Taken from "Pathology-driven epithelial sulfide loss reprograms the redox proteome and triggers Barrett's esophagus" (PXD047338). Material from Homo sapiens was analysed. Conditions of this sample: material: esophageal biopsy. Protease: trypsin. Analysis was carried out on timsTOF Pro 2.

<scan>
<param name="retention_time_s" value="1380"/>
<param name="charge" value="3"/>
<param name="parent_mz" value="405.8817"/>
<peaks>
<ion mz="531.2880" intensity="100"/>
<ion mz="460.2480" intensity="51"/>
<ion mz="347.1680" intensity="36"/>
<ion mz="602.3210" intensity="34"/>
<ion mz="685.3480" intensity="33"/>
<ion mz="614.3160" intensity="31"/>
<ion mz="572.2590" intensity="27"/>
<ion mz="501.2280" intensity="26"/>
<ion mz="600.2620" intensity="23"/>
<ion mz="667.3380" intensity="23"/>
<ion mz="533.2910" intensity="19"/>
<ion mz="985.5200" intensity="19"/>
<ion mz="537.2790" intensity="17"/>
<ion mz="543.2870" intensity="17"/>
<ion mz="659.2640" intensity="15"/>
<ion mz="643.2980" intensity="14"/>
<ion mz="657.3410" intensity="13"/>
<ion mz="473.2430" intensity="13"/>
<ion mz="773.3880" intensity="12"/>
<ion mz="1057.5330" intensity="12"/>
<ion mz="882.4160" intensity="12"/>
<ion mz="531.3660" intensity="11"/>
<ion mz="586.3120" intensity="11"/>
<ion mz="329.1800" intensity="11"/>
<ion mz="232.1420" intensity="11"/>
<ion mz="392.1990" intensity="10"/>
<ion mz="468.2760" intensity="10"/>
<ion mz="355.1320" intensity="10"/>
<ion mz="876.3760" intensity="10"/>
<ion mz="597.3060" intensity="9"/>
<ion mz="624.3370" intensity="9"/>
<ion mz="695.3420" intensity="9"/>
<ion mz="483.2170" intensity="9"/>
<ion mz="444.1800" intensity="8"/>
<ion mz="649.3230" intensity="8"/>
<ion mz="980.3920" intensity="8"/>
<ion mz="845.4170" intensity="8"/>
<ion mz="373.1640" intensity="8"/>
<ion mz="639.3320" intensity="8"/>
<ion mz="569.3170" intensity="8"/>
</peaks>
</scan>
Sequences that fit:
1) IKEN(deam)GAAALDGR	high
Formula: C50H86N16O19; Monoisotopic mass: 1214.6255 Da; Precursor error: -1.8 ppm; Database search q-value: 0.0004; Protein: Synaptojanin-2-binding protein (SYNJ2BP, P57105); Protein positions: 47-58; Taxon: Homo sapiens; Measured neutral mass: 1214.623 Da; Order not shown by the fragments: I1-E3, N4-G5, G11-R12
Fragment annotation: 232.14 is y(2) | 347.17 is y(3) | 460.25 is y(4) | 531.29 is y(5) | 602.32 is y(6) | 845.42 is y(9) | 543.29 is b(5) | 614.32 is b(6) | 685.35 is b(7) | 667.34 is b(7)-H2O